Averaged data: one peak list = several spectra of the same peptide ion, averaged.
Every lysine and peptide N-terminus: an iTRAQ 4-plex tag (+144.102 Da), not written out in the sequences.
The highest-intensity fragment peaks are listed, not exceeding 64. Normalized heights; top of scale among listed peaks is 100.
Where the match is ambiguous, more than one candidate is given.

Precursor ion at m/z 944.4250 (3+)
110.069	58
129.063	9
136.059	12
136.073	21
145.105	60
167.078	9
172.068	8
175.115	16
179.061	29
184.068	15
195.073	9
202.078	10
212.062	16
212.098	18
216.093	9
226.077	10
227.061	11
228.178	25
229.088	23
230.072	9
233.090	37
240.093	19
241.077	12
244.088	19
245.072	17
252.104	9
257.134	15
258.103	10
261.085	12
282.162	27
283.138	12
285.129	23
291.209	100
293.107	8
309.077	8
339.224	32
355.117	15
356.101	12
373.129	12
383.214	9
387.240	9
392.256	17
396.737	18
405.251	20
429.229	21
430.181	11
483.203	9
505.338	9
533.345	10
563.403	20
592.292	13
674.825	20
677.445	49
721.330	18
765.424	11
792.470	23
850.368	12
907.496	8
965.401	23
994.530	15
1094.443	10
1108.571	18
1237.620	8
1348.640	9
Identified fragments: 291.209 y(1), 563.403 y(2), 677.445 y(3), 339.224 y(3)++, 792.470 y(4), 396.737 y(4)++, 907.496 y(5), 994.530 y(6), 1108.571 y(7), 1237.620 y(8), 282.162 b(1), 429.229 b(2), 592.292 b(3), 721.330 b(4), 850.368 b(5), 965.401 b(6), 483.203 b(6)++, 1094.443 b(7), 1348.640 y(9)-NH3, 674.825 y(9)-NH3++, 184.068 internal NS-H2O, 202.078 internal NS, 216.093 internal DQ-CO, 227.061 internal ED-H2O, 230.072 internal DN, 240.093 internal EQ-H2O, 244.088 internal DQ, 245.072 internal ED, 258.103 internal EQ, 293.107 internal YE, 355.117 internal DEQ-H2O, 373.129 internal DEQ, 387.240 internal NK, 110.069 imm. H, 136.073 imm. Y, 145.105 tag ion
Peptide candidates:
#1 HFYEEDEQEDQENSDDNKK - confident
Modified residues: only the fixed ones; Calculated mass: 2830.2531 Da; Matched intensity: 65%; Backbone bonds with an ion: 15 of 18; Residues the ladder does not order: Q8-Q11

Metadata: Material from Plasmodium falciparum was analysed. Fragmentation technique: HCD.